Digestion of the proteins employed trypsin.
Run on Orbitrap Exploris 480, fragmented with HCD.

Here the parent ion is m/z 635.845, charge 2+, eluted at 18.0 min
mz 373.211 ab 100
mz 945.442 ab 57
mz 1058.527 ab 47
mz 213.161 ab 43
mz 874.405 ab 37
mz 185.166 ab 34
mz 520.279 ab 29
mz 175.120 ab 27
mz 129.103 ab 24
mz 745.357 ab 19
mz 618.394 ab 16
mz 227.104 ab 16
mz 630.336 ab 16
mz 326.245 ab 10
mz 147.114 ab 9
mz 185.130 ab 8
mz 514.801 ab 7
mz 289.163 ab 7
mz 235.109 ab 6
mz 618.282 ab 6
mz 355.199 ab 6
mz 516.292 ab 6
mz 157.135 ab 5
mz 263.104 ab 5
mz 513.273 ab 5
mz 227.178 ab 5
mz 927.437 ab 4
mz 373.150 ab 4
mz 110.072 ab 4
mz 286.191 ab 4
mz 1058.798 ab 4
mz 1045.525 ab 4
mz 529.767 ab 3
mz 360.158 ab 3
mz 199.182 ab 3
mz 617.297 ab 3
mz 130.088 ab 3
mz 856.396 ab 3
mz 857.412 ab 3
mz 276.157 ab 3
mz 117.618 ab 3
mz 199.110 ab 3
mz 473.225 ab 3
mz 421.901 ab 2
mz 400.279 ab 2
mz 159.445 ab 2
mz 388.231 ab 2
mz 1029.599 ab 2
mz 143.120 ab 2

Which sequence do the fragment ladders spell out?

The 2+ precursor ion, m/z 635.845, has neutral mass 1269.675 Da.

Reading the y ions from the C-terminus, with water plus a proton (19.018) as the start:
y1 175.120: +156.102 = R
y2 289.163: +114.043 = N
y3 388.231: +99.068 = V
y4 516.292: +128.061 = Q
y5 630.336: +114.044 = N
y6 745.357: +115.021 = D
y7 874.405: +129.048 = E
y8 945.442: +71.037 = A
y9 1058.527: +113.085 = L/I
Mass difference, last y ion to MH+: 212.16 = a gap that could be L/I + V

b series, read from the N-terminus, starting from a proton (1.007):
b2 213.161: +212.154 = a gap that could be L/I + V
b3 326.245: +113.084 = L/I

What the steps support is [gap 212.154]LAEDNQVNR; they leave the rest open. L stands for leucine or isoleucine, which have the same mass.

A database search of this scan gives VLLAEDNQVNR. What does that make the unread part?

The gap of 212.154 is VL, calculated 212.152.
Total: 1269.668 Da calculated, 1269.675 Da from the precursor.

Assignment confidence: 99%
Matched peaks: 157.135 internal LA-CO, 175.120 y1+, 185.130 internal LA, 185.166 a2+, 199.182 internal LL-CO, 213.161 b2+, 227.178 internal LL, 289.163 y2+, 326.245 b3+, 388.231 y3+, 473.225 y8++, 516.292 y4+, 529.767 y9++, 630.336 y5+, 745.357 y6+, 856.396 y7-H2O+, 874.405 y7+, 927.437 y8-H2O+, 945.442 y8+, 1058.527 y9+